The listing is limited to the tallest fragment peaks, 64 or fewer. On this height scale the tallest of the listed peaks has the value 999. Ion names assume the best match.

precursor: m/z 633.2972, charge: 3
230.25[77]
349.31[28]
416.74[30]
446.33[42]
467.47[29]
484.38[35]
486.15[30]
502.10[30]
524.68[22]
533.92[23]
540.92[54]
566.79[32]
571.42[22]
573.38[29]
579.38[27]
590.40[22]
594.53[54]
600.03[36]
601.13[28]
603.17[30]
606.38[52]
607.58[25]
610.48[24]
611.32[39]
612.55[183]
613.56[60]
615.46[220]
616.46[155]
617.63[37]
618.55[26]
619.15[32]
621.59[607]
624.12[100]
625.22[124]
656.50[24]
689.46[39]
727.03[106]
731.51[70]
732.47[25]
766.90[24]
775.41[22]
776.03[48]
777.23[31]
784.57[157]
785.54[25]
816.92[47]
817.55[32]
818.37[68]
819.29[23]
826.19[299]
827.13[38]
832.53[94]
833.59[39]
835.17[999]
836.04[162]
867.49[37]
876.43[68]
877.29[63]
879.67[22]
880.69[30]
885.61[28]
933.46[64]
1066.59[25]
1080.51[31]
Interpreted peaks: 349.31 (y3); 731.51 (y7); 832.53 (y8); 933.46 (y9); 467.47 (y9++); 1080.51 (y10); 727.03 (y14++); 784.57 (y15++); 835.17 (y16++); 230.25 (b2); 446.33 (b4); 590.40 (b6); 689.46 (b7); 818.37 (b8); 1066.59 (b10); 533.92 (b10++); 612.55 (y6-H2O); 826.19 (y16-H2O++); 613.56 (y6-H2O isotope); 732.47 (y7 isotope); 819.29 (b8 isotope); 833.59 (y8 isotope)
Peptide: TKTDSGVEFTTTGSHSDK, almost certain
Formula: C78H124N22O33; Monoisotopic mass: 1896.8701 Da; Precursor mass error: -0.2 ppm; Share of listed intensity explained: 49%; Cleavages seen: 10 of 17; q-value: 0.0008

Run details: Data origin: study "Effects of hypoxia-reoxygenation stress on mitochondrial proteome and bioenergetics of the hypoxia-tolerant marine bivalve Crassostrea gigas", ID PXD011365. The sample derives from Magallana gigas. Experimental condition: material: gill mitochondria. Digest: trypsin. The fragments were produced by CID. Fragment m/z values are accurate only to about 0.5.